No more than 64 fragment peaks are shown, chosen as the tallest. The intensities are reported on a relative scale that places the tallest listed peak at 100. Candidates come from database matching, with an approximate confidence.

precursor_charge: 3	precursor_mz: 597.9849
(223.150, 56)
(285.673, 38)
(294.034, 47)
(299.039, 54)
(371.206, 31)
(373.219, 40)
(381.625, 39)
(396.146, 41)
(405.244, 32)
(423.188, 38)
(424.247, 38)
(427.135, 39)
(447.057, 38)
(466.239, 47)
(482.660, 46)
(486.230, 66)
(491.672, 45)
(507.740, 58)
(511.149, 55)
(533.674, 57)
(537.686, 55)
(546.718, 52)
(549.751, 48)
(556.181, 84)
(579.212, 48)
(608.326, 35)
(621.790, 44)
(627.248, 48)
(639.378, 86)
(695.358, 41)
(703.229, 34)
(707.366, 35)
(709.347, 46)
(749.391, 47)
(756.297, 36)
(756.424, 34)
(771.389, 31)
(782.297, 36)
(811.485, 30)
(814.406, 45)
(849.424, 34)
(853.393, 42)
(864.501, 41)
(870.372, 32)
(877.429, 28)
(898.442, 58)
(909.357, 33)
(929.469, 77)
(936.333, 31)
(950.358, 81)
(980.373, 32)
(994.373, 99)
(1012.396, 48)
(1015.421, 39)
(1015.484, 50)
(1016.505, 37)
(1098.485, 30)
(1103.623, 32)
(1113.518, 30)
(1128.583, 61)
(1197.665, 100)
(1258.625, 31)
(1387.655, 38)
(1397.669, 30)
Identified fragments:
y(5): 639.378
y(8): 1015.484
y(9): 1128.583
b(3): 405.244
b(7): 864.501
y(10)-NH3²⁺: 621.790
y(12)-H2O²⁺: 749.391
b(7)-NH3²⁺: 424.247
b(13)-H2O²⁺: 814.406
Rank 1: YLKKMLSC[+57.0215]EHELLK
Estimated probability: 0.90
Could also be: none
Calculated mass: 1790.9423 Da | Mass error: -5.3 ppm | Share of listed intensity explained: 15% | Cleavages seen: 5 of 13 | Source protein: Cysteine-rich secretory protein 1 (Crisp1, Q03401) | Residues: 217-230 | Species: Mus musculus | Neutral mass: 1790.933 Da | Residues the ladder does not order: Y1-K3, K4-M5, C8-E9, H10-K14

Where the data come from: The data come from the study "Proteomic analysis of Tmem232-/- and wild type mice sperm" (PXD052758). The sample was obtained from Mus musculus. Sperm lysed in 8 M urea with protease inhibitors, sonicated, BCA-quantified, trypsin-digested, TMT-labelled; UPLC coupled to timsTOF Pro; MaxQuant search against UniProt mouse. The digestion used trypsin. Instrument | timsTOF Pro. Charge deconvolution was applied to those fragments whose charge was readable.